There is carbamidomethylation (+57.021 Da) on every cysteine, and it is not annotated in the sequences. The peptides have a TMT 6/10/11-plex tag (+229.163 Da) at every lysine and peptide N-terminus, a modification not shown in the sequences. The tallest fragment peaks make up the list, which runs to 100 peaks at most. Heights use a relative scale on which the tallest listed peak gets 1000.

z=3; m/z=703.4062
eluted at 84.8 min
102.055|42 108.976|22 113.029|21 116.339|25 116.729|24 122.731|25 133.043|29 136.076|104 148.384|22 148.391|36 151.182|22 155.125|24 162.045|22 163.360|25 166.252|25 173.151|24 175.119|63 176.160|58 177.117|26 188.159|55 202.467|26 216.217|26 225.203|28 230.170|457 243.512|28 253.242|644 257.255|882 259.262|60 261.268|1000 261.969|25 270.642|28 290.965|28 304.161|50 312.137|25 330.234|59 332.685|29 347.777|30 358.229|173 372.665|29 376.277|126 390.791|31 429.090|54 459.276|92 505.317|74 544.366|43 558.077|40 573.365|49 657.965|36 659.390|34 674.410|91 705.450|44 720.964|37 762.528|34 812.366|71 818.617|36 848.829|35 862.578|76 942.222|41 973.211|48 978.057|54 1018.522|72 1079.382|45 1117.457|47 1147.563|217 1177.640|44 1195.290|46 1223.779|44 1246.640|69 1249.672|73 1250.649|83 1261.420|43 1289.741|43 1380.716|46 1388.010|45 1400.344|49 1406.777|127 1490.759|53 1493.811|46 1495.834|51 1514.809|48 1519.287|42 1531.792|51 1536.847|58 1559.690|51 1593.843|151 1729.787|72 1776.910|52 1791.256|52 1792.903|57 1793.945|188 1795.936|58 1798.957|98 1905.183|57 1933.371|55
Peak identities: 376.277 y1 +K | 505.317 y2 +E | 862.578 y3 +K | 1536.847 y9 | 358.229 b1 +Q | 459.276 b2 +T | 659.390 b4 +LS | 1018.522 b7 +ETE | 1147.563 b8 +E | 1246.640 b9 +V | 330.234 a1 | 544.366 a3 | 102.055 imm E | 230.170 tag ion
Plausible peptides:
* QTLSETEEVKEK (90%)
Calculated monoisotopic mass: 2107.1981 Da | Error: -0.6 ppm | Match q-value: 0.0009 | Organism: Mytilus galloprovincialis | Precursor neutral mass: 2107.197 Da

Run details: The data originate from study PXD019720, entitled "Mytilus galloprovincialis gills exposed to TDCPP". In terms of species, the sample is from Mytilus galloprovincialis. The sample: run type: fraction series; material: gills; mixed conditions: control, solvent control (acetone) and TDCPP 10 µg/L at 7 and 28 days; extract: high pH reversed-phase peptide fraction; fraction: fraction 3. Digested with trypsin. Instrument | LTQ Orbitrap Elite.